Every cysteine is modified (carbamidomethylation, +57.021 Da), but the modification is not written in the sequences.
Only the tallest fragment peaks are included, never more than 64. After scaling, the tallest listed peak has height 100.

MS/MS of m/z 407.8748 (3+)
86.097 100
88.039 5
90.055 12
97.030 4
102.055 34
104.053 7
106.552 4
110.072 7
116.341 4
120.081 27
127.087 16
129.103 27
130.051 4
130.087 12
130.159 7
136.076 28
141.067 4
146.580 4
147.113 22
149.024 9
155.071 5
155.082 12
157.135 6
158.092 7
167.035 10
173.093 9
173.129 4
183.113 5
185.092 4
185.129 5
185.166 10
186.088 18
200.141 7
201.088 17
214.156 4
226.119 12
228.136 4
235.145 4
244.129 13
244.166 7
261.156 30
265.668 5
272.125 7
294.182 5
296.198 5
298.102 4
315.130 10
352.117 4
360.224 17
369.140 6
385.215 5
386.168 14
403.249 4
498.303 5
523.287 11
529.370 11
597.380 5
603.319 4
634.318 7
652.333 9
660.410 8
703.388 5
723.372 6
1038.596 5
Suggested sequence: NAEALAEYVNK (99%)
Theoretical neutral mass: 1220.6037 Da | Precursor mass error: -0.9 ppm | Bonds covered: 9 of 10 | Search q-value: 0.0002 | Precursor neutral mass: 1220.603 Da
Fragment annotation: {"147.113": "y1", "261.156": "y2", "360.224": "y3", "523.287": "y4", "652.333": "y5", "723.372": "y6", "186.088": "b2", "315.130": "b3", "386.168": "b4", "129.103": "y1-H2O", "130.087": "y1-NH3", "244.129": "y2-NH3", "634.318": "y5-H2O", "298.102": "b3-NH3", "369.140": "b4-NH3", "158.092": "a2", "157.135": "int. AL-CO", "173.093": "int. AE-CO", "185.129": "int. AL", "201.088": "int. AE", "272.125": "int. AEA", "86.097": "imm(L/I)", "102.055": "imm(E)", "136.076": "imm(Y)"}

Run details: Recorded for this sample: organism: Arabidopsis thaliana; strain: Columbia; material: submerged culture medium; genotype: wild type; medium: B5 liquid medium with 1% sucrose; extract: Lys-C/trypsin digest. The sample was digested using trypsin. The spectra come from Q Exactive, and fragmentation was by HCD.